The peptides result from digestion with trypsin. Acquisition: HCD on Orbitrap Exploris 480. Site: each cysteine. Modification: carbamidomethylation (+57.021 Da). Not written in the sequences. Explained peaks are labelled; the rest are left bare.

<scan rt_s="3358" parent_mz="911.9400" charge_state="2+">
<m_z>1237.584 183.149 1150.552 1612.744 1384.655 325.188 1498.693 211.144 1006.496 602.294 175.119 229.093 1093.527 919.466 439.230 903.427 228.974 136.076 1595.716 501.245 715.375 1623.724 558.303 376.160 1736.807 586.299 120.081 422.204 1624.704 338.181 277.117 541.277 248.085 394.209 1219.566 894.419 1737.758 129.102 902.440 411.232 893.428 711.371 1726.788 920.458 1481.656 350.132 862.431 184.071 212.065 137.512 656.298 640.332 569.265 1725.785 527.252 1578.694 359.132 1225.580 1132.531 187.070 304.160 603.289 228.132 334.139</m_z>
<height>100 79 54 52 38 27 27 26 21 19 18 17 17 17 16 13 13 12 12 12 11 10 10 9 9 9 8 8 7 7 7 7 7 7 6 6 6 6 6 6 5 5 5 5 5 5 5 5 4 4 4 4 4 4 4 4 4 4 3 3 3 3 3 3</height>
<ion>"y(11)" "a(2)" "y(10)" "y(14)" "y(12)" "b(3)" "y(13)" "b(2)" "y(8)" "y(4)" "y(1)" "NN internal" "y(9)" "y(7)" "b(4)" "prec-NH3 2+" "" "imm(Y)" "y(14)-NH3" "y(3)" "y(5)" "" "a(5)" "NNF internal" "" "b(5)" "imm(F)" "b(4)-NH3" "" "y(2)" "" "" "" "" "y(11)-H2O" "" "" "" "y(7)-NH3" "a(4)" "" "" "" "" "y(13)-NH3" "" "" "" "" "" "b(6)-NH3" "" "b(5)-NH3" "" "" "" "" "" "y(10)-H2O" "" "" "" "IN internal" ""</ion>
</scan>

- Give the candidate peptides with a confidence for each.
  PINNFSGSSGFITYYR (99%)

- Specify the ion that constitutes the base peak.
  The identity of the m/z 1237.584 peak is y(11): the last 11 residues (SGSSGFITYYR), charge 1+.